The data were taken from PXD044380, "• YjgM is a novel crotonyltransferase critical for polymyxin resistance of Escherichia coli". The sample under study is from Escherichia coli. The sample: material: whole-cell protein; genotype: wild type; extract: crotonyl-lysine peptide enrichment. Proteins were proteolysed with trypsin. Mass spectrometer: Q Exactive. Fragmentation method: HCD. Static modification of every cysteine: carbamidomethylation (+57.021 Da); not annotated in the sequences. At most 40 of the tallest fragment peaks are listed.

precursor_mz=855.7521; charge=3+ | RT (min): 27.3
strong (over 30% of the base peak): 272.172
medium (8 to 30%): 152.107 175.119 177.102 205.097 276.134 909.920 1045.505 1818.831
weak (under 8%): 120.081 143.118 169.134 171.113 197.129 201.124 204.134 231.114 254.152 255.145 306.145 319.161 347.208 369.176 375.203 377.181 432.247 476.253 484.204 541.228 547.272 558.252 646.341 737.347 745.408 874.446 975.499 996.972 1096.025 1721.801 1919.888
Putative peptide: GFAVTPPELTK(+68.03)DDERYPGHDPR 0.90
Calculated mass: 2564.2296 Da
Error: +1.9 ppm
Matched intensity: 64%
Protein match: 2,3-bisphosphoglycerate-dependent phosphoglycerate mutase (gpmA, P62709)
Location: 118-139
Taxon: Escherichia coli
Neutral mass: 2564.234 Da
Order not shown by the fragments: G1-F2, P7-D20
Marked peaks: [(175.119, "y1"), (272.172, "y2"), (996.972, "y16^2"), (1045.505, "y17^2"), (1096.025, "y18^2"), (205.097, "b2"), (276.134, "b3"), (375.203, "b4"), (476.253, "b5"), (255.145, "y2-NH3"), (177.102, "a2"), (347.208, "a4"), (143.118, "internal AV-CO"), (171.113, "internal AV"), (201.124, "internal VT"), (120.081, "imm F")]